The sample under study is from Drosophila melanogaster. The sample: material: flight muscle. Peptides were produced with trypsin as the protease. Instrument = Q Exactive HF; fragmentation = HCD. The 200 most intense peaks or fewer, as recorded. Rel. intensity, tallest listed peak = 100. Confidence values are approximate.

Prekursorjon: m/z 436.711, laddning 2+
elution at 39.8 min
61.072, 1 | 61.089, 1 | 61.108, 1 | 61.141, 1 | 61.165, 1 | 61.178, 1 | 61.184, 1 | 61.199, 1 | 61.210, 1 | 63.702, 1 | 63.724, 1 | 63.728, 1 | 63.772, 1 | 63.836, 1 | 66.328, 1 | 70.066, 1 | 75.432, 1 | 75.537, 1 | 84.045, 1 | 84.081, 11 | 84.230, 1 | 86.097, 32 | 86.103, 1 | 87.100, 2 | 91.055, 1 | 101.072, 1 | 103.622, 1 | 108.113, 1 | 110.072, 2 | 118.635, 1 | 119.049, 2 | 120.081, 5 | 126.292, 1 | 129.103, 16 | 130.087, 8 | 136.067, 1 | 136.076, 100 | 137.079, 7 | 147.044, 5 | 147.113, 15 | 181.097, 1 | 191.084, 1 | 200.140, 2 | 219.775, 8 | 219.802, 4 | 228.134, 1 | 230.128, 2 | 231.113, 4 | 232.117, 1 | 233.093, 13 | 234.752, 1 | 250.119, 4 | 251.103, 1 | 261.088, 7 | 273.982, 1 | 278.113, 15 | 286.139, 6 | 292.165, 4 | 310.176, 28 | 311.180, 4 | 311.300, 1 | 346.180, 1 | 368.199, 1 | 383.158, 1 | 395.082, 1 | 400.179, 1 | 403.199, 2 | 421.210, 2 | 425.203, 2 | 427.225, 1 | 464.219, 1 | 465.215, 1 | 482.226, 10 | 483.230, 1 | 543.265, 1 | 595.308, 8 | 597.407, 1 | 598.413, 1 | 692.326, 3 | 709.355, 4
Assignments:
- y1, 147.113
- y2, 310.176
- y3, 425.203
- y4, 482.226
- y5, 595.308
- y6, 709.355
- b2, 278.113
- y1-18, 129.103
- y1-17, 130.087
- y2-18, 292.165
- y6-17, 692.326
- b2-17, 261.088
- a2, 250.119
- NL-28 internal, 200.140
- NL internal, 228.134
- LGD internal, 286.139
- NLGD internal, 400.179
- Imm-K-17, 84.081
- Imm-L/I, 86.097
- Imm-Y, 136.076
- Imm-L/I iso1, 87.100
- Imm-Y iso1, 137.079
- y2 iso1, 311.180
- y4 iso1, 483.230
ID: YNLGDYK (0.99)
Mods: none
Molecular formula: C40H57N9O13
Measured neutral mass: 871.407 Da
Order not shown by the fragments: none